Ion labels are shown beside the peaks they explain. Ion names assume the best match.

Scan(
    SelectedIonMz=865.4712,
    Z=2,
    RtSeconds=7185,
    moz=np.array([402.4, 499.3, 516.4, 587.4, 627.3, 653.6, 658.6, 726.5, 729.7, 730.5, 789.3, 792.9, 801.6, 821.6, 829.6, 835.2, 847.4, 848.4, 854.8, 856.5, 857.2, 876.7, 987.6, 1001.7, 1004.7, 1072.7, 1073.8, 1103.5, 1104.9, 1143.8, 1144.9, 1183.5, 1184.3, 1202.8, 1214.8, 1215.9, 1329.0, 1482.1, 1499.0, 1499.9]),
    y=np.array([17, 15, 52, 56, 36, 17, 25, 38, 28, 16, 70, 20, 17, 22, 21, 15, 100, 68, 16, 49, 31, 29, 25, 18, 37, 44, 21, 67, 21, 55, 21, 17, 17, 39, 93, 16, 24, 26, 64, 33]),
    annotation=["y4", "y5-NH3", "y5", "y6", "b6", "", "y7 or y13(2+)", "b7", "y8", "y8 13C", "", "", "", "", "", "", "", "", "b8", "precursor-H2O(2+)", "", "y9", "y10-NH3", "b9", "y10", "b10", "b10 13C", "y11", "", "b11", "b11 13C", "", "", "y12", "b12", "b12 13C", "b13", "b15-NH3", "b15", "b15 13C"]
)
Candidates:
* TAIEIVVQM(ox)AAANGIGR	0.99
Formula: C73H128N22O24S | Mass error: +5.0 ppm | Share of listed intensity explained: 69% | Protein match: Phosphoglucomutase-like protein 5 (PGM5, Q15124) | Position in protein: 74-90 | Taxon: Homo sapiens | Stretches of unproven order: T1-I5, G14-I15, G16-R17

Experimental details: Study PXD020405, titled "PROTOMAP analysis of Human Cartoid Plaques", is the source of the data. The sample was prepared from Homo sapiens. The study compares the proteome of ruptured (ulcerated) regions of human carotid atherosclerotic plaques with stable plaque tissue from the same specimens, using the PROTOMAP approach. Digestion: trypsin. Ion dissociation was performed by CID. The fragment scans are low resolution (about ±0.5 m/z).